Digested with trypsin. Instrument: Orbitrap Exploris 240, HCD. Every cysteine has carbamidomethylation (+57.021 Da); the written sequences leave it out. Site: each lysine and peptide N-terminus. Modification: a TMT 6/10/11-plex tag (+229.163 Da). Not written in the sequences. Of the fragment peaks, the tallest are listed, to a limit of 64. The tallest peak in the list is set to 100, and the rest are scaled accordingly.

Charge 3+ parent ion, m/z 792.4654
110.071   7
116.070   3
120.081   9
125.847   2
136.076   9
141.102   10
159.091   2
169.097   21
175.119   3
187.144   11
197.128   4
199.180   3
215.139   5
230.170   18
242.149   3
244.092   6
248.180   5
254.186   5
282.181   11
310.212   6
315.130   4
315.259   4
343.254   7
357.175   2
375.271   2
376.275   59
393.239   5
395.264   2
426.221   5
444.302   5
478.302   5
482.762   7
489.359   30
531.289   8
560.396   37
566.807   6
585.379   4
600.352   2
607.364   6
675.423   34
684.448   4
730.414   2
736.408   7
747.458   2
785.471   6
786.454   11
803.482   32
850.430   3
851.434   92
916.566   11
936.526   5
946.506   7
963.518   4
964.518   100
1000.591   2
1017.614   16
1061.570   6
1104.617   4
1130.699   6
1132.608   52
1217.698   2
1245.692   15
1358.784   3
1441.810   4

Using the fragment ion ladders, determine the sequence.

For precursor m/z 792.4654 and charge 3+: neutral mass 2374.374 Da.

Take water plus a proton (19.018) as the start and read the y series from the C-terminus:
y1 376.275: +357.257 = K(+229.16)
y2 489.359: +113.084 = L/I
y3 560.396: +71.037 = A
y4 675.423: +115.027 = D
y5 803.482: +128.059 = Q
y6 916.566: +113.084 = L/I
y7 1017.614: +101.048 = T
y8 1130.699: +113.085 = L/I
Spacing between the final y ion and MH+: 1244.68 = residues left unassigned

The b-ion series, read from the N-terminus, with a start of 1.007 (one proton):
b1 343.254: +342.247 = L/I with the terminal +229.16
b2 444.302: +101.048 = T
b3 607.364: +163.062 = Y
b4 736.408: +129.044 = E
b5 851.434: +115.026 = D
b6 964.518: +113.084 = L/I
b7 1061.570: +97.052 = P
b8 1132.608: +71.038 = A
b9 1245.692: +113.084 = L/I
b10 1358.784: +113.092 = L/I

The spectrum is assigned to ITYEDLPAIITIQDAIK, calculated mass 2374.377 Da. The ladders do not distinguish L from I.

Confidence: very strong, 99%
Fragment ions: 136.076 immonium Y; 141.102 internal-PA-CO; 169.097 internal-PA; 187.144 internal-IT-CO; 197.128 internal-IT-H2O; 215.139 internal-IT; 230.170 tag ion; 242.149 internal-IQ; 244.092 internal-QD; 282.181 internal-LPA; 315.130 internal-QDA; 315.259 a1; 343.254 b1; 357.175 internal-IQD; 376.275 y1; 393.239 y5-H2O^2; 395.264 internal-LPAI; 444.302 b2; 489.359 y2; 560.396 y3; 607.364 b3; 675.423 y4; 736.408 b4; 785.471 y5-H2O; 786.454 prec-H2O^3; 803.482 y5; 851.434 b5; 916.566 y6; 936.526 a6; 946.506 b6-H2O; 964.518 b6; 1000.591 y7-NH3; 1017.614 y7; 1061.570 b7; 1104.617 a8; 1130.699 y8; 1132.608 b8; 1217.698 a9; 1245.692 b9; 1358.784 b10; 1441.810 b11-H2O